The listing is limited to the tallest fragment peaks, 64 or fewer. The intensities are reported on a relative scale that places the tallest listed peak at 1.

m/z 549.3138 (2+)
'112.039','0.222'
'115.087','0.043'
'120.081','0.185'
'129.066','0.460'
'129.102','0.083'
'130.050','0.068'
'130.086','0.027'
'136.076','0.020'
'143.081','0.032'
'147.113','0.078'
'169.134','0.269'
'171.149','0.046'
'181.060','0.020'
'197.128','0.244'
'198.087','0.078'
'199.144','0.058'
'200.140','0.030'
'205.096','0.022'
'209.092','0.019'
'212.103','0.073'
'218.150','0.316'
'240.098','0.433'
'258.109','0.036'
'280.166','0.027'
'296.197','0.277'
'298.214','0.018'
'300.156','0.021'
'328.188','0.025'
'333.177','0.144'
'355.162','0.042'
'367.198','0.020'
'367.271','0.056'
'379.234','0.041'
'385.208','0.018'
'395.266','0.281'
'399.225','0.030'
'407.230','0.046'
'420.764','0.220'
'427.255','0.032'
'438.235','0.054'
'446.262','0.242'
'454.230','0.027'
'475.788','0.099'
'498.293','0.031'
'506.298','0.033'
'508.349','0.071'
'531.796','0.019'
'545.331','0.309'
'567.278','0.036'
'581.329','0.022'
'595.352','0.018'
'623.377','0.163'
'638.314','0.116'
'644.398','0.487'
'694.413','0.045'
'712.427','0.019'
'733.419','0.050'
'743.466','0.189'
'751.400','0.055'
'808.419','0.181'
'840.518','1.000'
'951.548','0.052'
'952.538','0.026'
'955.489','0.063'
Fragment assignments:
- y1, 147.113
- y2, 218.150
- y3, 333.177
- y4, 446.262
- y5, 545.331
- y6, 644.398
- y7, 743.466
- y8, 840.518
- y8 2+, 420.764
- b1, 130.050
- b2, 258.109
- b3, 355.162
- b4, 454.230
- y1-H2O, 129.102
- y1-NH3, 130.086
- y2-H2O, 200.140
- y9-NH3, 951.548
- y9-H2O 2+, 475.788
- b2-H2O, 240.098
- internal PV-CO, 169.134
- internal VV-CO, 171.149
- internal PV, 197.128
- internal VV, 199.144
- internal PVV, 296.197
- internal VVV, 298.214
- internal IDA, 300.156
- internal VID, 328.188
- internal PVVV, 395.266
- internal VIDA, 399.225
- internal VVID, 427.255
- internal PVVVI, 508.349
- internal PVVVID, 623.377
Proposed sequence: [Acetyl]-SQPVVVIDAK [confident]
Modifications: acetylation on the N-terminus; Calculated mass: 1096.6128 Da; Error: +0.2 ppm; Explained intensity: 72%; Cleavages seen: 9 of 9; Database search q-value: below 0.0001; Protein: Large ribosomal subunit protein uL13B (RPL16B, P26785); Order not shown by the fragments: none

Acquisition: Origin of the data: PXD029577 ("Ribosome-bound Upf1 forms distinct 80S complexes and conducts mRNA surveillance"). Sampled organism(s): Saccharomyces cerevisiae. Experimental condition: method: Orbitrap Fusion Lumos, C-terminal FLAG tag dataset. The digest was prepared with trypsin.